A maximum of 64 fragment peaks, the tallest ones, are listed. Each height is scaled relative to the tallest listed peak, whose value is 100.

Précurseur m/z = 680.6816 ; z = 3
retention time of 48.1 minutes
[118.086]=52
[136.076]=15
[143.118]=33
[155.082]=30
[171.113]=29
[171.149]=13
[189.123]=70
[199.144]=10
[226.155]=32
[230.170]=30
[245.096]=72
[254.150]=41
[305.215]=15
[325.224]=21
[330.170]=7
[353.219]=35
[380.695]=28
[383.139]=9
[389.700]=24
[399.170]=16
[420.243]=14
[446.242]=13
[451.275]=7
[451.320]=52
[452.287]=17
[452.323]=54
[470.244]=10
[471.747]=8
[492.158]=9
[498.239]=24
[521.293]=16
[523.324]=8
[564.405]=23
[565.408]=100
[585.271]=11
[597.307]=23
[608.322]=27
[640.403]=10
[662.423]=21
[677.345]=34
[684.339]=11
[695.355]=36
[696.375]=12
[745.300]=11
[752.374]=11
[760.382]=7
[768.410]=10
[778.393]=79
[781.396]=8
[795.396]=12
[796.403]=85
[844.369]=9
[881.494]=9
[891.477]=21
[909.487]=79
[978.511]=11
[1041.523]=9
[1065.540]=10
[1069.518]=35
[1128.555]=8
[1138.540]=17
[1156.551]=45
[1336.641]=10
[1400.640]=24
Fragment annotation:
mz,ion
118.09,y1
171.11,y2-H2O
189.12,y2
254.15,internal PGV
305.22,whole tag
353.22,internal PGVV
399.17,internal PM(ox)PG
420.24,b1
452.29,internal PGVVV
492.16,internal C(cam)SPM(ox)
498.24,internal PM(ox)PGV
521.29,b2
523.32,internal PGVVVA
597.31,internal PM(ox)PGVV
608.32,b3
640.40,y7
677.35,b4-H2O
695.36,b4
768.41,a5
778.39,b5-H2O
796.40,b5
881.49,a6
891.48,b6-H2O
909.49,b6
1041.52,a7
1069.52,b7
1128.56,a8
1138.54,b8-H2O
1156.55,b8
1336.64,b10-CH4SO
1400.64,b10
Candidates: {"(tmtpro)-DTSSTLC(cam)SPM(ox)PGVVVAV": "65%", "(tmtpro)-DTSSTLC(cam)SP(ox)MPGVVVAV": "25%", "(tmtpro)-DTSSTLC(cam)SPMP(ox)GVVVAV": "5%"}
Taxon: Mus musculus; Neutral mass: 2039.023 Da

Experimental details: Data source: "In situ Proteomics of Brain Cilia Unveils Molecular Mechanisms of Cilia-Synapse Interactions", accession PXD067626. Source organism: Mus musculus. Sample conditions: extract: streptavidin-enriched biotinylated proteins; fraction: fraction 5. Protease: trypsin. Frag. method: HCD.